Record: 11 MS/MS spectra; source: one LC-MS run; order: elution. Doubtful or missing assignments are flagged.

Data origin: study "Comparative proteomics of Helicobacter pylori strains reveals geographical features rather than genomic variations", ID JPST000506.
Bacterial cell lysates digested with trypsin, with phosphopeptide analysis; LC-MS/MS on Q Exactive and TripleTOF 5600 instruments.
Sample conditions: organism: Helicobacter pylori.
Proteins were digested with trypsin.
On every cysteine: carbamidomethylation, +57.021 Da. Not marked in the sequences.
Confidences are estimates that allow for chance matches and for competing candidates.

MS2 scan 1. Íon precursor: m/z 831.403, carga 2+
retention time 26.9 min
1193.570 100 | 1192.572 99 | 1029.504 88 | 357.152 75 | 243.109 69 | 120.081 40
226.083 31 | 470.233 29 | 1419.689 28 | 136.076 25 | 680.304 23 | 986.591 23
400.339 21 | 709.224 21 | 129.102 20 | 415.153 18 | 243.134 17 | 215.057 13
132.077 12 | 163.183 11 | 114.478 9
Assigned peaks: 1029.504 = y(9), 1192.572 = y(10) +Y, 1419.689 = y(12) +NI, 243.109 = b(2) +NQ, 357.152 = b(3) +N, 470.233 = b(4) +I, 226.083 = b(2)-NH3, 120.081 = imm(F), 136.076 = imm(Y), 1193.570 = y(10) M+1
Leading candidate: NQNIYGFEFLSSSR (prob. 90%)
Mods: none; Molecular formula: C74H108N20O24; Calculated mass: 1660.7845 Da; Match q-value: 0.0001; Neutral mass: 1660.791 Da; Order taken from the database: N1-Q2, G6-R14

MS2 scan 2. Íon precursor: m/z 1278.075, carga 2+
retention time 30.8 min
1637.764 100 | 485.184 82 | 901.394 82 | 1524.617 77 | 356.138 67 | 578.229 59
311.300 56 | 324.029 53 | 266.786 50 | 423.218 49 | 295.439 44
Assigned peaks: 423.218 = y(3) +FEK, 356.138 = b(3) +SMH, 485.184 = b(4) +E, 901.394 = b(8)-H2O
Leading candidate: SMHELGYTPYYLEGNVYDFEK (prob. 60%) / none of these (prob. 40%)
Neutral mass: 2554.135 Da

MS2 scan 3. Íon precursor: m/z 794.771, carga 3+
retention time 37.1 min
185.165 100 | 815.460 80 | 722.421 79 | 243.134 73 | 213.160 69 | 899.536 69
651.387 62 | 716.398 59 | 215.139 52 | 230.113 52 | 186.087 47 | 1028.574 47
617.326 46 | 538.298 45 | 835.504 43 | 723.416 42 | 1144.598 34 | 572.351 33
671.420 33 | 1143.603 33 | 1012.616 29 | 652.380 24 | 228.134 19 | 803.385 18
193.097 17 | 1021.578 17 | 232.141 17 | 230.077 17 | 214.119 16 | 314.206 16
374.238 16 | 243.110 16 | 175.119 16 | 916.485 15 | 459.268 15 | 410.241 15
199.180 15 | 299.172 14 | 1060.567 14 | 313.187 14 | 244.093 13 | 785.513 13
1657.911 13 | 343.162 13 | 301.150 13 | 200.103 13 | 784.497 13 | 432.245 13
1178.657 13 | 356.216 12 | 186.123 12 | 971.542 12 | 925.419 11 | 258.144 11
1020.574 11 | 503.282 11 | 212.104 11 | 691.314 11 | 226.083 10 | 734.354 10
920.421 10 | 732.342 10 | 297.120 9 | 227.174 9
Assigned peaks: 175.119 = y(1) +R, 459.268 = y(4) +NVA, 572.351 = y(5) +L, 671.420 = y(6) +V, 784.497 = y(7) +L, 899.536 = y(8) +D, 1012.616 = y(9) +I, 213.160 = b(2) +VL, 314.206 = b(3) +T, 1060.567 = b(20)-NH3^2+, 185.165 = a(2), 301.150 = internal TQA, 343.162 = internal NVE
Leading candidate: VLTQANVENDASKIDLVLNVAR (prob. 90%)
Mods: none; Molecular formula: C102H176N30O35; Calculated mass: 2381.2914 Da; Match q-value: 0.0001; Neutral mass: 2381.291 Da; Order taken from the database: V1-L2, Q4-K13, N19-A21

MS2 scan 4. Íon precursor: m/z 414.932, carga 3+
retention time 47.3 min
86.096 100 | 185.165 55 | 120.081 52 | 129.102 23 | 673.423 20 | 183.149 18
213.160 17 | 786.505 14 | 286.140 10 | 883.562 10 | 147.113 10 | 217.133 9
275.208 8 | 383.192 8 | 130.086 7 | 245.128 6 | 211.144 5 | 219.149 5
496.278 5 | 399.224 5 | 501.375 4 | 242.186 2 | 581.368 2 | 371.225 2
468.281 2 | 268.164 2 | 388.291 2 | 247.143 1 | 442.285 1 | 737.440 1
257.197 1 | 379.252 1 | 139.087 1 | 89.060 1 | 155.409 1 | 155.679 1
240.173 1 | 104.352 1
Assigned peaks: 147.113 = y(1) +K, 275.208 = y(2) +K, 388.291 = y(3) +L, 501.375 = y(4) +L, 673.423 = y(6) +GD, 786.505 = y(7) +L, 883.562 = y(8) +P, 442.285 = y(8)^2+, 213.160 = b(2) +LV, 129.102 = y(1)-H2O, 130.086 = y(1)-NH3, 257.197 = y(2)-H2O, 185.165 = a(2), 183.149 = internal PL-CO, 211.144 = internal PL, 217.133 = internal FP-CO, 219.149 = internal VF-CO, 242.186 = internal LK, 245.128 = internal FP, 247.143 = internal VF, 268.164 = internal PLG, 286.140 = internal LGD, 383.192 = internal PLGD, 399.224 = internal LGDL, 496.278 = internal PLGDL, 86.096 = imm(L/I), 120.081 = imm(F)
Leading candidate: LVFPLGDLLKK (prob. 99%)
Mods: none; Molecular formula: C61H103N13O14; Calculated mass: 1241.7747 Da; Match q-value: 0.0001; Species: Helicobacter pylori; Neutral mass: 1241.774 Da; Order taken from the database: L1-V2, G6-D7

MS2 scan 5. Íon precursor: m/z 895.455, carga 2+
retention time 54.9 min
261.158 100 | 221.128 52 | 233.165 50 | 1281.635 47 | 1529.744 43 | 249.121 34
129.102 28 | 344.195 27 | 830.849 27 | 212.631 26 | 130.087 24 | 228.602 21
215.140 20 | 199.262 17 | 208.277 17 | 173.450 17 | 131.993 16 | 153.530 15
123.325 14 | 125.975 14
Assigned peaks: 1281.635 = y(11), 261.158 = b(2) +FL, 1529.744 = b(13), 129.102 = y(1)-H2O, 130.087 = y(1)-NH3, 344.195 = b(3)-H2O, 233.165 = a(2), 215.140 = internal LT, 221.128 = internal TF-CO, 249.121 = internal TF
Leading candidate: FLTFSTDSEQFLLNK (prob. 60%) / none of these (prob. 40%)
Neutral mass: 1788.895 Da

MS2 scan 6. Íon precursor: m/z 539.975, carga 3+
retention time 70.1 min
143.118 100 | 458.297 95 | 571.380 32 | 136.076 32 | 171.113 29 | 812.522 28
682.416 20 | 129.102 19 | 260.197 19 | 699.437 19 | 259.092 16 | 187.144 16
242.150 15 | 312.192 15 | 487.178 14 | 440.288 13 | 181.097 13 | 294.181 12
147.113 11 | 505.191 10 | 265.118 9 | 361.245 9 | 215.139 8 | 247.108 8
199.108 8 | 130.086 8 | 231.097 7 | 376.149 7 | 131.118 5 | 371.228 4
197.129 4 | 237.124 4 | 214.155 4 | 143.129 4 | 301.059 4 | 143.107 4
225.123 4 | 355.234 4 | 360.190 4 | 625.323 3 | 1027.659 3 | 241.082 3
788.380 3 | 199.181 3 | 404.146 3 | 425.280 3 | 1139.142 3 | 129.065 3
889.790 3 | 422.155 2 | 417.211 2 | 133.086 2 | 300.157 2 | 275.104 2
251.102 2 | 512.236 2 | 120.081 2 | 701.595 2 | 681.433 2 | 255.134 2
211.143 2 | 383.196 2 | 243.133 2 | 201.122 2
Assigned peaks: 147.113 = y(1) +K, 260.197 = y(2) +L, 361.245 = y(3) +T, 458.297 = y(4) +P, 571.380 = y(5) +I, 699.437 = y(6) +Q, 812.522 = y(7) +L, 171.113 = b(2) +GI, 300.157 = b(3) +E, 129.102 = y(1)-H2O, 130.086 = y(1)-NH3, 440.288 = y(4)-H2O, 681.433 = y(6)-H2O, 682.416 = y(6)-NH3, 788.380 = b(7)-H2O, 143.118 = a(2), 181.097 = internal PT-H2O, 187.144 = internal TI-CO, 197.129 = internal TI-H2O, 199.108 = internal PT, 211.143 = internal IP, 214.155 = internal LQ-CO, 215.139 = internal TI, 225.123 = internal IE-H2O, 231.097 = internal EE-CO, 237.124 = internal YT-CO, 241.082 = internal EE-H2O, 242.150 = internal LQ, 243.133 = internal IE, 247.108 = internal YT-H2O, 259.092 = internal EE, 265.118 = internal YT, 294.181 = internal IPT-H2O, 312.192 = internal IPT, 355.234 = internal ILQ, 404.146 = internal EEY-H2O, 422.155 = internal EEY, 136.076 = imm(Y)
Leading candidate: GIEEYTILQIPTLK (prob. 99%)
Mods: none; Molecular formula: C75H124N16O23; Calculated mass: 1616.9025 Da; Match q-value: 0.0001; Species: Helicobacter pylori; Neutral mass: 1616.903 Da; Order taken from the database: G1-I2, E4-I7

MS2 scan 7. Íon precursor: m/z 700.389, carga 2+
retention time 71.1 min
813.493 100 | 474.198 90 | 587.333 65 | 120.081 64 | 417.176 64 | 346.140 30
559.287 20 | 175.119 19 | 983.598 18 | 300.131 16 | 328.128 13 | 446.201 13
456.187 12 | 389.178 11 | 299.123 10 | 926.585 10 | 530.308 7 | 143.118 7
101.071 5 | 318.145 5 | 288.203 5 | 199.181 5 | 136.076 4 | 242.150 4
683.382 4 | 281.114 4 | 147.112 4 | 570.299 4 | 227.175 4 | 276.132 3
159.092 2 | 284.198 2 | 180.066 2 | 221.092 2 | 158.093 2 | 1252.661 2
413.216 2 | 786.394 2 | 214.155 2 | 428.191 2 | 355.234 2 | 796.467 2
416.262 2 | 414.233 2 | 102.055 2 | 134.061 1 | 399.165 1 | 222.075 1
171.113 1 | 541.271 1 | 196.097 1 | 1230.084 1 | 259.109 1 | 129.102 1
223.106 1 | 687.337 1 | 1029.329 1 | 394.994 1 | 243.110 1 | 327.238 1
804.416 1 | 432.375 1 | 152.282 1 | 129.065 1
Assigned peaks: 175.119 = y(1) +R, 288.203 = y(2) +I, 416.262 = y(3) +Q, 530.308 = y(4) +N, 813.493 = y(7) +IIG, 926.585 = y(8) +I, 983.598 = y(9) +G, 346.140 = b(3) +[Gln->pyro-Glu]-QSF, 417.176 = b(4) +A, 474.198 = b(5) +G, 158.093 = y(1)-NH3, 570.299 = y(5)-NH3, 683.382 = y(6)-NH3, 796.467 = y(7)-NH3, 328.128 = b(3)-H2O, 399.165 = b(4)-H2O, 456.187 = b(5)-H2O, 318.145 = a(3), 389.178 = a(4), 446.201 = a(5), 129.065 = internal AG, 143.118 = internal GI-CO, 171.113 = internal GI, 199.181 = internal II-CO, 214.155 = internal QI-CO, 227.175 = internal II, 242.150 = internal QI, 243.110 = internal NQ, 276.132 = internal FAG, 284.198 = internal GII, 300.131 = internal GNQ, 355.234 = internal AGII, 413.216 = internal IGNQ, 101.071 = imm(Q), 120.081 = imm(F)
Leading candidate: [Gln->pyro-Glu]-QSFAGIIIGNQIR (prob. 99%)
Mods: cyclisation to pyroglutamate on the N-terminus; Molecular formula: C63H102N18O18; Calculated mass: 1398.7619 Da; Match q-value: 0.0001; Neutral mass: 1398.763 Da; Order taken from the database: Q1-F3, I7-G9

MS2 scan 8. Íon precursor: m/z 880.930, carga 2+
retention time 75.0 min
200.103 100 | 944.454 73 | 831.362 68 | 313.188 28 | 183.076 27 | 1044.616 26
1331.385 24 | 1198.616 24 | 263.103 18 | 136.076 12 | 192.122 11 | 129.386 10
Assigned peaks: 831.362 = y(7), 944.454 = y(8) +I, 200.103 = b(2) +AQ, 313.188 = b(3) +L, 183.076 = b(2)-NH3, 263.103 = internal FD, 136.076 = imm(Y)
Leading candidate: AQLFDEIIYYGDSAR (prob. 45%) / AQIFDEIIYYGDSAR (prob. 45%)
The I/L forms fit the peaks equally well.
Neutral mass: 1759.845 Da

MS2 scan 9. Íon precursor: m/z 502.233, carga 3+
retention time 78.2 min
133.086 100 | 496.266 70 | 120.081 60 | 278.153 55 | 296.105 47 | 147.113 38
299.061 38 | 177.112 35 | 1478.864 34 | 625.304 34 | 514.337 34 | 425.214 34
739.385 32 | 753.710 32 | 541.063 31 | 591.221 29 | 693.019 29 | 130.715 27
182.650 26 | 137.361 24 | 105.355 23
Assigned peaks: 147.113 = y(1) +K, 278.153 = y(2) +M, 425.214 = y(3) +F, 496.266 = y(4) +A, 625.304 = y(5) +E, 296.105 = a(2), 120.081 = imm(F)
Leading candidate: CYENSLLEAFMK (prob. 90%)
Mods: only the fixed ones; Molecular formula: C66H101N15O21S2; Calculated mass: 1503.6738 Da; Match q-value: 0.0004; Species: Helicobacter pylori; Neutral mass: 1503.677 Da; Order taken from the database: C1-L7

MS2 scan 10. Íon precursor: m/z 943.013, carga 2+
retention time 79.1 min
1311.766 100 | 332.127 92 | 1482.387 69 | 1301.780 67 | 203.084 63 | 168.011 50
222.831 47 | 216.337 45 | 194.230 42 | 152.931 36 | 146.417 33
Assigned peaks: 1311.766 = y(13), 203.084 = b(2) +MA, 332.127 = b(3) +E
Leading candidate: MAELEPDAFIIAAPGVIK (prob. 60%) / none of these (prob. 40%)
Neutral mass: 1884.011 Da

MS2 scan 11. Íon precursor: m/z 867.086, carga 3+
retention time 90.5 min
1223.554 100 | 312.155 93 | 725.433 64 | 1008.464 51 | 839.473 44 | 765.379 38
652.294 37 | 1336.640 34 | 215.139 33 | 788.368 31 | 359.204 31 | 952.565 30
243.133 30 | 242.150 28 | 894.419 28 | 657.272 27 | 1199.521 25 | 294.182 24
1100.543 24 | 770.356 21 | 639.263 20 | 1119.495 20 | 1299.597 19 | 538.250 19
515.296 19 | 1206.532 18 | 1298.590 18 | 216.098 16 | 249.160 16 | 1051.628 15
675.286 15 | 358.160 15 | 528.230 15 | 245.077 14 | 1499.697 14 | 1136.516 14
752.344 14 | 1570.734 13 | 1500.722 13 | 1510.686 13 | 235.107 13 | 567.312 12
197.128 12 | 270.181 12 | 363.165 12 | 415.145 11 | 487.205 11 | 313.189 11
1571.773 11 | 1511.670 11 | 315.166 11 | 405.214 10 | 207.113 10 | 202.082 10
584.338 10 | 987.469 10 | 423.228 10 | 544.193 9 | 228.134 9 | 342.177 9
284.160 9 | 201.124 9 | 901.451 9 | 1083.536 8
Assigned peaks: 294.182 = y(2) +FK, 423.228 = y(3) +E, 538.250 = y(4) +D, 652.294 = y(5) +N, 765.379 = y(6) +L, 894.419 = y(7) +E, 1008.464 = y(8) +N, 1136.516 = y(9) +Q, 1223.554 = y(10) +S, 405.214 = y(3)-H2O, 1119.495 = y(9)-NH3, 1206.532 = y(10)-NH3, 201.124 = a(2), 315.166 = internal VSQ
Leading candidate: VEDESTILQVYVSQNELNDEFK (prob. 90%)
Mods: none; Molecular formula: C113H175N27O43; Calculated mass: 2598.2337 Da; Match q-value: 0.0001; Species: Helicobacter pylori; Neutral mass: 2598.236 Da; Order taken from the database: V1-V12, F21-K22